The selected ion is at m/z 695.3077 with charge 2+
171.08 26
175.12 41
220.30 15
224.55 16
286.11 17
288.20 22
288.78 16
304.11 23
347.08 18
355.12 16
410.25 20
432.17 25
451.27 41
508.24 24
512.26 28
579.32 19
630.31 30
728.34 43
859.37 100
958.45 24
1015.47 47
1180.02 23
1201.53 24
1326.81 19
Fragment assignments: 175.12: y1 | 512.26: y4 | 728.34: y6 | 859.37: y7 | 958.45: y8 | 1015.47: y9 | 508.24: y9^2 | 1201.53: y11 | 304.11: b3 | 432.17: b5 | 171.08: b2-H2O | 286.11: b3-H2O
Peptide candidates:
* STDAGVMTDHEAR [very strong]
PTMs: none | Calculated mass: 1388.5990 Da | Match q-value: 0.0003 | Species: Aquifex aeolicus | Cleavage: one end was not made by the enzyme | Order taken from the database: S1-T2, T8-D9, H10-A12

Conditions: Species: Aquifex aeolicus. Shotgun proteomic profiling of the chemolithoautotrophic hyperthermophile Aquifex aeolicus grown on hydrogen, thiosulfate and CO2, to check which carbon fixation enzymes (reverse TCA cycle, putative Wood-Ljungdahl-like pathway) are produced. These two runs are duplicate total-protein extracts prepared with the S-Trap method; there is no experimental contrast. The sample: strain: VF5; material: cells; medium: SME mineral medium with thiosulfate under H2/CO2; time: late exponential phase; extract: total protein extract (5% SDS), S-Trap digestion. The digesting enzyme was trypsin. Fragmentation: HCD; instrument: Q Exactive.